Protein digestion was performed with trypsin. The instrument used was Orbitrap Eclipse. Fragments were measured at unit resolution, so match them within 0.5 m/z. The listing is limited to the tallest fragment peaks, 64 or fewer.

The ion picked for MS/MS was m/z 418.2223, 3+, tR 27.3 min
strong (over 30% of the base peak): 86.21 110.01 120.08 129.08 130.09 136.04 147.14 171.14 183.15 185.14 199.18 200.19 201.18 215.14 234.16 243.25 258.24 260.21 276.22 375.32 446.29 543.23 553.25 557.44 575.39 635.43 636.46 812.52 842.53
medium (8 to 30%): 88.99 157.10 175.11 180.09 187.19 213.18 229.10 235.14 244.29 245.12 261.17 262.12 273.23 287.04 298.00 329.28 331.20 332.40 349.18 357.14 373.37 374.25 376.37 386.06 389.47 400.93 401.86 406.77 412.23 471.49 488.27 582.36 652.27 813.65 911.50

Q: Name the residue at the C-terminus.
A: K (lysine).

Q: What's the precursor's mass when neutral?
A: Neutral mass: 1251.645 Da; formula: (m/z − 1.00728) × 3.

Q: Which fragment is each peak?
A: {"y1 +K": 147.14, "y2 +L": 260.21, "y3 +A": 331.20, "y5 +NH": 582.36, "y6(2+) +D": 349.18, "y7 +D": 812.52, "y7(2+)": 406.77, "y8 +V": 911.50, "b2 +LE": 243.25, "y1-18": 129.08, "b9-18(2+)": 488.27, "a2": 215.14, "imm L/I": 86.21, "imm H": 110.01}

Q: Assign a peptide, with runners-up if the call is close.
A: LEVVDDNHALK
How sure: firm, 99%

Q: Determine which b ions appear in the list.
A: b2.

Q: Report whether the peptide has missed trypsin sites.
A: No site was missed.

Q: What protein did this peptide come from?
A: Transmembrane protein (TGME49_304500, A0A125YXJ4), residues 197 to 207.